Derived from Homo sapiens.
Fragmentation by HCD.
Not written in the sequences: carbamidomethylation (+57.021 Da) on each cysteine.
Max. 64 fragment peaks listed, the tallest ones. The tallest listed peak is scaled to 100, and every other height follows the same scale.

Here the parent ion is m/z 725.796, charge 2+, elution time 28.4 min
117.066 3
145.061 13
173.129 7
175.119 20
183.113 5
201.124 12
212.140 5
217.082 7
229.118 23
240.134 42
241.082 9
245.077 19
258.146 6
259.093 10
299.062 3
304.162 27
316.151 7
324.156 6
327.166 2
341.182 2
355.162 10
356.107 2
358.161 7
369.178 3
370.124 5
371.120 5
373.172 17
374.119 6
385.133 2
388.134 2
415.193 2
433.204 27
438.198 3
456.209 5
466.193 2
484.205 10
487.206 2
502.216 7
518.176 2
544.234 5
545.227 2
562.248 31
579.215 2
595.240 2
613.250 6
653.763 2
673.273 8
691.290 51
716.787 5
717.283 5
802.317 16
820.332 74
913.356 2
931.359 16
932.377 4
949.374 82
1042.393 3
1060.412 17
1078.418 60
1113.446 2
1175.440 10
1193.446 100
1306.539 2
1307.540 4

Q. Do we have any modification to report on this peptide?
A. No, none to report.

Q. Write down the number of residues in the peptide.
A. 12 residues long.

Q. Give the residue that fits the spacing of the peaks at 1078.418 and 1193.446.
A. Gap 115.028: aspartate (D), residue mass 115.027.

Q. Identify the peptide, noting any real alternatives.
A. GSLDEEEEEEER
Certainty: confident
Competing matches: none close

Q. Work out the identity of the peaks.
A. y9 = 1193.446; y7 = 949.374; y6 = 820.332; y8 = 1078.418; y5 = 691.290; b3-H2O = 240.134; y4 = 562.248; y3 = 433.204; y2 = 304.162; int(LD) = 229.118; y1 = 175.119; int(DE) = 245.077; b4 = 373.172; y8-H2O = 1060.412; y7-H2O = 931.359; y6-H2O = 802.317; b2 = 145.061; int(SL) = 201.124; y9-H2O = 1175.440; b4-H2O = 355.162; b5-H2O = 484.205; int(EE) = 259.093; int(EE-H2O) = 241.082; y5-H2O = 673.273; b5 = 502.216; int(SL-CO) = 173.129; int(DE-CO) = 217.082; int(SLD) = 316.151; int(LDE) = 358.161; int(DEE) = 374.119; b3 = 258.146; b6-H2O = 613.250; int(EEE-H2O) = 370.124; precursor-NH3 2+ = 717.283; precursor-H2O 2+ = 716.787; y4-H2O = 544.234; int(SL-H2O) = 183.113; a2 = 117.066; int(EEE) = 388.134; y10 = 1306.539; int(LDEE) = 487.206; y3-H2O = 415.193; int(DEE-H2O) = 356.107; y10 2+ = 653.763

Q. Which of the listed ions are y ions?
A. y1, y2, y3, y4, y5, y6, y7, y8, y9 and y10.

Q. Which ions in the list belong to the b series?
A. b2, b3, b4 and b5.

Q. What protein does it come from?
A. EF-hand calcium-binding domain-containing protein 4A (CRACR2B, Q8N4Y2), residues 126 to 137.

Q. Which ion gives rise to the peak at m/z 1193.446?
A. That's y9 at m/z 1193.446, in other words the last 9 residues (DEEEEEEER), charge 1+.